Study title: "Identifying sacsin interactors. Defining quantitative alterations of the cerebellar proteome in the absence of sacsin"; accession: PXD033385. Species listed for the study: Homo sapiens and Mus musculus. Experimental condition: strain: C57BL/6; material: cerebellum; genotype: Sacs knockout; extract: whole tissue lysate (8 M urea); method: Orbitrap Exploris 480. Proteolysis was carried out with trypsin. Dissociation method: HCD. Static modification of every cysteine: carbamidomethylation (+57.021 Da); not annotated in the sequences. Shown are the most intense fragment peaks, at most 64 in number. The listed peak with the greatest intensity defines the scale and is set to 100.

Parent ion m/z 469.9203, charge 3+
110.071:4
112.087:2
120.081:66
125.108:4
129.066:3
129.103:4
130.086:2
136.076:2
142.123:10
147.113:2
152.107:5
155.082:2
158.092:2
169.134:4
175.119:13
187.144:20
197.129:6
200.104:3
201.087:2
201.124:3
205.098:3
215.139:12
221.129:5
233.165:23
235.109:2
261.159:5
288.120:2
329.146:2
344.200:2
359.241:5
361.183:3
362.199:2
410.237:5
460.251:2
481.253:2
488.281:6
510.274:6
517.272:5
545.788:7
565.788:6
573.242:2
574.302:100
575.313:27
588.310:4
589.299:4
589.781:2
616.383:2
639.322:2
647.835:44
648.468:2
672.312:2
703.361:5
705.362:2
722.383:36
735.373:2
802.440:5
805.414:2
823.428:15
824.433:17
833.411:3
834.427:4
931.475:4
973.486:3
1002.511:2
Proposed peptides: {"LFGAAEVQRFNR": "high"}
Monoisotopic mass: 1406.7419 Da | Explained intensity: 57% | Bond coverage: 7 of 11 | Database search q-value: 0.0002 | Measured neutral mass: 1406.739 Da | Residues the ladder does not order: V7-N11
Peak annotations:
- 175.119: y1 +R
- 410.237: y6++
- 510.274: y8++ +AE
- 545.788: y9++ +A
- 574.302: y10++ +G
- 647.835: y11++ +F
- 261.159: b2 +LF
- 460.251: b5 +GAA
- 589.299: b6 +E
- 158.092: y1-NH3
- 703.361: y5-NH3
- 802.440: y6-NH3
- 931.475: y7-NH3
- 1002.511: y8-NH3
- 565.788: y10-NH3++
- 639.322: y11-NH3++
- 233.165: a2
- 129.066: internal GA
- 200.104: internal GAA
- 201.087: internal AE
- 205.098: internal FG
- 329.146: internal GAAE
- 112.087: Imm-R-NH3
- 120.081: Imm-F
Apparently also in the isolation window: LTFSEAIR, charge 2, m/z 468.76; its peaks: b2 215.139, y3 359.241, y4 488.281, y5 575.313, y6 722.383, y7 823.428